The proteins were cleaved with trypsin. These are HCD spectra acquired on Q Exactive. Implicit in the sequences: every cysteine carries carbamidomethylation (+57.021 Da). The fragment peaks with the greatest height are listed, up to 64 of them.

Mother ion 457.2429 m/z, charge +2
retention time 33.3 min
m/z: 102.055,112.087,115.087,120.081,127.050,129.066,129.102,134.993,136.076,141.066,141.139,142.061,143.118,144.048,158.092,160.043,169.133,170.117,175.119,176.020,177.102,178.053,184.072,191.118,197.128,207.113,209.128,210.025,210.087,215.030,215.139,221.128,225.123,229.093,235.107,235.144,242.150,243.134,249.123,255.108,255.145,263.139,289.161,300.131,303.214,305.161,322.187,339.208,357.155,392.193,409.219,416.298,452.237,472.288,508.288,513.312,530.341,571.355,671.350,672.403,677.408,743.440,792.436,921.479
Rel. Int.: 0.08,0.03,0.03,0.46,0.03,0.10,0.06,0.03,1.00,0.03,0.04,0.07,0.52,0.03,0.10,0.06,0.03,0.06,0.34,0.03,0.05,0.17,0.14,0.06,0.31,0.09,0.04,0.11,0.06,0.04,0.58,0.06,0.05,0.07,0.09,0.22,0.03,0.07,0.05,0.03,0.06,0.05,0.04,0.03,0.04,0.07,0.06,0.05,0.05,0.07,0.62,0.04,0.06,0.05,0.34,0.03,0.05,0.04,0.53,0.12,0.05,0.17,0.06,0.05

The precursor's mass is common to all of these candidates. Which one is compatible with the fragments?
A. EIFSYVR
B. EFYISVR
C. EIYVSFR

(C)
The b and y ions that match come to 3 for A, 1 for B and 6 for C.

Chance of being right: 98%
Peaks accounted for: 175.119 (y1) | 322.187 (y2) | 409.219 (y3) | 508.288 (y4) | 671.350 (y5) | 243.134 (b2) | 158.092 (y1-NH3) | 305.161 (y2-NH3) | 392.193 (y3-NH3) | 225.123 (b2-H2O) | 102.055 (a1) | 215.139 (a2) | 207.113 (int(SF-CO)) | 235.107 (int(SF)) | 235.144 (int(YV-CO)) | 263.139 (int(YV)) | 112.087 (imm(R-NH3)) | 120.081 (imm(F)) | 136.076 (imm(Y))